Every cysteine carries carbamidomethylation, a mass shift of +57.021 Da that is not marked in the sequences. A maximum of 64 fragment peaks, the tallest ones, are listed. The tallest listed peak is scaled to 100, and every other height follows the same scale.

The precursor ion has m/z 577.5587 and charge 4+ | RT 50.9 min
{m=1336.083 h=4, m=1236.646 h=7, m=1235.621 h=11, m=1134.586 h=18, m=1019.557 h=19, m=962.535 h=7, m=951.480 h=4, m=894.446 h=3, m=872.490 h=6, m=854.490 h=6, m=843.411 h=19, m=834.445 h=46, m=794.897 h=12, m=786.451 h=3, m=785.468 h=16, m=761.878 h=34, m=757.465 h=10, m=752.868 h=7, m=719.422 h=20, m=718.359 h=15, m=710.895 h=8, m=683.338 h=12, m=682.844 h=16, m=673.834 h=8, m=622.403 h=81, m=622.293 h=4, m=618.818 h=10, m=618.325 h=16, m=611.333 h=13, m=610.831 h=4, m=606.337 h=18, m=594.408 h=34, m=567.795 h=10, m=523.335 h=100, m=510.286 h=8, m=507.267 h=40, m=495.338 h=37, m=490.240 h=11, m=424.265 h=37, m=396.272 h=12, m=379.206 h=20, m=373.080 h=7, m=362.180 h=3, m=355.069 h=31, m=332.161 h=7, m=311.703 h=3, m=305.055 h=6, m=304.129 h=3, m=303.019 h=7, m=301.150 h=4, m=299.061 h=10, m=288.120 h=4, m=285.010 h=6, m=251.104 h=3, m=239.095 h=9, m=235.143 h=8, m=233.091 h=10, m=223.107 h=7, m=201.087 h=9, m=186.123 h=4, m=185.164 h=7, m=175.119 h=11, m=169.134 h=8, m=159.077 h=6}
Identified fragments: [(159.077, "SA internal"), (175.119, "y1"), (186.123, "GK internal"), (201.087, "AE internal"), (223.107, "YS-CO internal"), (233.091, "YS-H2O internal"), (251.104, "YS internal"), (288.120, "SAE internal"), (301.150, "DGK internal"), (311.703, "b6++"), (362.180, "y3-NH3"), (379.206, "y3"), (396.272, "a4"), (424.265, "b4"), (490.240, "y4-NH3"), (495.338, "a5"), (507.267, "y4"), (510.286, "y9++"), (523.335, "b5"), (567.795, "y10++"), (594.408, "a6"), (606.337, "y5"), (618.325, "y11++"), (622.403, "b6"), (673.834, "y12-H2O++"), (682.844, "y12++"), (718.359, "y13++"), (719.422, "y6"), (752.868, "y14-H2O++"), (757.465, "a7"), (761.878, "y14++"), (785.468, "b7"), (794.897, "b15++"), (834.445, "y7"), (843.411, "y15++"), (854.490, "b8-H2O"), (872.490, "b8"), (962.535, "y8"), (1019.557, "y9"), (1134.586, "y10"), (1235.621, "y11")]
Proposed sequence: RGPLVVYSAETDGKDLVQGFR - 0.99
Chemical formula: C102H163N29O32
Share of listed intensity explained: 81%
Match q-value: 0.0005
Species: Sordaria macrospora
Neutral mass: 2306.206 Da
Order taken from the database: R1-L4, G19-F20

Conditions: The sample derives from Sordaria macrospora. Conditions of this sample: genotype: wild type; medium: SWG medium. Proteins were subjected to digestion with trypsin. Note that the data were acquired on Q Exactive HF with HCD fragmentation.